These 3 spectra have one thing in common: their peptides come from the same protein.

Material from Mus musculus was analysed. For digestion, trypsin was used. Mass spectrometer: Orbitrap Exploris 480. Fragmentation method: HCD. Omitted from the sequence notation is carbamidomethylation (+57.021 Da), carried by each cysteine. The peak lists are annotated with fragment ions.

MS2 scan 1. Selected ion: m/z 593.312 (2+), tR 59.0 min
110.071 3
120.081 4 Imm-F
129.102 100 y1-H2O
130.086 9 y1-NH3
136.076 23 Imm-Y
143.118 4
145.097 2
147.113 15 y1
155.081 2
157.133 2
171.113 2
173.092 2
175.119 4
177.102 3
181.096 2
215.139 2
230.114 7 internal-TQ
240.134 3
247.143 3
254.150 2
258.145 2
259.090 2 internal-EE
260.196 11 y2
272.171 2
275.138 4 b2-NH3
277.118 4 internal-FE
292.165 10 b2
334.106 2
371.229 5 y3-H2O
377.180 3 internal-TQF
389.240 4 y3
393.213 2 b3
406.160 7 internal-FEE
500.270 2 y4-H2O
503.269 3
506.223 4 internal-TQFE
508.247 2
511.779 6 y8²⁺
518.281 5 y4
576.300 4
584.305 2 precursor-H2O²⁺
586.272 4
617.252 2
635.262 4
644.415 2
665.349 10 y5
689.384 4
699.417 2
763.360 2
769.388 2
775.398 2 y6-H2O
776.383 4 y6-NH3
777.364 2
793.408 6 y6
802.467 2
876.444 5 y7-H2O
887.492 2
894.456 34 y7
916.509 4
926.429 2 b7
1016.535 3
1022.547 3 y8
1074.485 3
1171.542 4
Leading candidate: YKTQFEELK, high, 99%

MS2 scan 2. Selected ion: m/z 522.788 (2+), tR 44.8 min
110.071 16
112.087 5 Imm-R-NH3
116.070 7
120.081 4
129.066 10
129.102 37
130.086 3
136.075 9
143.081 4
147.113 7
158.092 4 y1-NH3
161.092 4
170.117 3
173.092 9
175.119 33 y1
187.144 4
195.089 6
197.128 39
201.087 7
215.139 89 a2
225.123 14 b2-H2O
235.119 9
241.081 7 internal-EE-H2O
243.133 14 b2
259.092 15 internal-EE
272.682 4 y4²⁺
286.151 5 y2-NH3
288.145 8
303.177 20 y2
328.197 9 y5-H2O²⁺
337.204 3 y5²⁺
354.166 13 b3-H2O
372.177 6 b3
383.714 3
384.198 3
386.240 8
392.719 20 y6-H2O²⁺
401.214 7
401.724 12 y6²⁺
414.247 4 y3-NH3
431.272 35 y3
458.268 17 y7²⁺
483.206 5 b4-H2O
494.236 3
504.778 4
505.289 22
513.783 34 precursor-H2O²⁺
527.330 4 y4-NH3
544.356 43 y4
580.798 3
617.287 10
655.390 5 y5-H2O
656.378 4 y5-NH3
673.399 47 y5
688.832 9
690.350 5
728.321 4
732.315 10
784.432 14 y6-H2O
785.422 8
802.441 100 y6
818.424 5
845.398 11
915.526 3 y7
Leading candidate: EIEELKQR, high, 99%

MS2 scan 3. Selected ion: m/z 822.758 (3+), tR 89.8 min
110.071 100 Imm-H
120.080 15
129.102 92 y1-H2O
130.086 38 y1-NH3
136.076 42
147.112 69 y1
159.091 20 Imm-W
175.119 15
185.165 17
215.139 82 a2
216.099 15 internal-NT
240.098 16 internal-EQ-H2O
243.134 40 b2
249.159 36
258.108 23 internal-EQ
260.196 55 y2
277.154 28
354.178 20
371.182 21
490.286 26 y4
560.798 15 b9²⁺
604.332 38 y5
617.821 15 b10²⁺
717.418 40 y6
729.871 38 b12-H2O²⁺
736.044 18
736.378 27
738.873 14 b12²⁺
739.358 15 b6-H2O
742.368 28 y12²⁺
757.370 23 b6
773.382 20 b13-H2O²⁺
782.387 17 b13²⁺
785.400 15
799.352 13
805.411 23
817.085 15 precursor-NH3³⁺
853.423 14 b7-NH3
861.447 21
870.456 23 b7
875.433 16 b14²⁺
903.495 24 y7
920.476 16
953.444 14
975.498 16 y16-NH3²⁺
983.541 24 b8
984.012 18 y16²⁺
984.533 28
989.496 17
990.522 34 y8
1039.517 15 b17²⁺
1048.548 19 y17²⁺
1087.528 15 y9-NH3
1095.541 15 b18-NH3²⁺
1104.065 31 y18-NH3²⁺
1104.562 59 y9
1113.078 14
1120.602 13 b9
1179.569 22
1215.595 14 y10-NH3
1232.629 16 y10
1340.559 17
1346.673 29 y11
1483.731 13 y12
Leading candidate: LEQEKELLHNQNSWLNTELK, high, 99%

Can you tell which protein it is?
Nucleoprotein TPR (Tpr, F6ZDS4).